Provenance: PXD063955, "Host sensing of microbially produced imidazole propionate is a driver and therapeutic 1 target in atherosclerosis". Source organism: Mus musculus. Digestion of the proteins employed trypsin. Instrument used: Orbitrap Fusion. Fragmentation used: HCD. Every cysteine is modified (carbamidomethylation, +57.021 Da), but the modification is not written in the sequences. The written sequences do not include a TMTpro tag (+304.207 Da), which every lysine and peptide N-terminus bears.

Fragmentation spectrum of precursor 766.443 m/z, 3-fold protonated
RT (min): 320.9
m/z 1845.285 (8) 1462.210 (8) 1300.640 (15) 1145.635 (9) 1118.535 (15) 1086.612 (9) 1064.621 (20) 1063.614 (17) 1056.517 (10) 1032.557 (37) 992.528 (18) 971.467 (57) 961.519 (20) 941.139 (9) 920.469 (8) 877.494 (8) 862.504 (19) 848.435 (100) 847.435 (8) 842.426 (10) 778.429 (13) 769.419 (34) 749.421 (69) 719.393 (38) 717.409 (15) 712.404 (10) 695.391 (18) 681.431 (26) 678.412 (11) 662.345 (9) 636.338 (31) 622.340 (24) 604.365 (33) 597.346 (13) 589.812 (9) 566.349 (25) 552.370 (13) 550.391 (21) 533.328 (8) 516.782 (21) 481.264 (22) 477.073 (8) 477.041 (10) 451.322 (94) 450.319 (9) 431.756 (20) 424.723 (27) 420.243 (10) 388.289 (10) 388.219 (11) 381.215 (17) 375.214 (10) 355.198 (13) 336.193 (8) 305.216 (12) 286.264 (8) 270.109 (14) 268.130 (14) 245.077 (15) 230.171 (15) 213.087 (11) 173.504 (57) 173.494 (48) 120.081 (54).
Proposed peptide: EMALLATSLPDGIMVK
Confidence: highly likely
Not ruled out: none close
PTMs: only the fixed ones
Formula: C90[13C]14H179N19[15N]4O29S2
Calculated monoisotopic mass: 2296.3032 Da
Explained intensity: 24%
Backbone bonds with an ion: 7 of 15
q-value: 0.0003
Interpreted peaks:
- PDG internal, 270.109
- tag ion, 305.216
- y1, 451.322
- y2, 550.391
- b3, 636.338
- y3, 681.431
- b4, 749.421
- b5, 862.504
- y7, 1063.614
- y7+i, 1064.621
Another precursor seems to contribute: DLADELALVDVM(ox)EDK/3 at m/z 767.41, with b2 533.328, y2 566.349, b3 604.365, y3 695.391, b4 719.393, y4 842.426, b5 848.435, b6 961.519, b7 1032.557, y6 1056.517, b8 1145.635